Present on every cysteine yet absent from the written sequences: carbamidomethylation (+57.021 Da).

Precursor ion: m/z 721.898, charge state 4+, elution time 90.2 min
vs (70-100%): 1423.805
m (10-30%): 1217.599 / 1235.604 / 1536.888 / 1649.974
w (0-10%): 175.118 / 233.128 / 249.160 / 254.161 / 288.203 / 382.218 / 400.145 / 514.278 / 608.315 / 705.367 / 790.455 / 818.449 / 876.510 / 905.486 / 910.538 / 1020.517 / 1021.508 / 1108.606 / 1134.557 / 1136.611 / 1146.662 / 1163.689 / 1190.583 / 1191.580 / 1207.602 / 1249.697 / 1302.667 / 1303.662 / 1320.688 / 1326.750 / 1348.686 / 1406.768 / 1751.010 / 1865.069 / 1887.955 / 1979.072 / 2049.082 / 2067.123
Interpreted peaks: 175.118 -> y1 +R | 288.203 -> y2 +L | 910.538 -> y8 | 1163.689 -> y10 +PR | 1326.750 -> y11 +Y | 1423.805 -> y12 +P | 1536.888 -> y13 +I | 1649.974 -> y14 +L | 1751.010 -> y15 +T | 1865.069 -> y16 +N | 2067.123 -> y18 +SD | 254.161 -> b2 +RP | 382.218 -> b3 +Q | 608.315 -> b5 +PE | 705.367 -> b6 +P | 818.449 -> b7 +I | 905.486 -> b8 +S | 1020.517 -> b9 +D | 1134.557 -> b10 +N | 1235.604 -> b11 +T | 1348.686 -> b12 +L | 1146.662 -> y10-NH3 | 1406.768 -> y12-NH3 | 1217.599 -> b11-H2O | 790.455 -> a7 | 1207.602 -> a11 | 1320.688 -> a12 | 514.278 -> PYPR internal
Plausible peptides: {"RPQPEPISDNTLIPYPRPPLSVELR": "99%"}
Modified residues: none
Chemical formula: C130H210N36O38
Monoisotopic mass: 2883.5607 Da
Cleavages seen: 16 of 24

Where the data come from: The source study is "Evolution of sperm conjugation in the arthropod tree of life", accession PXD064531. The sample: organism: Cuerna striata; material: spermatostyles (pooled from several males); extract: SDS-PAGE gel slice, in-gel tryptic digest; fraction: gel slice 4. The digestion used trypsin. The mass spectrometer was Orbitrap Fusion Lumos.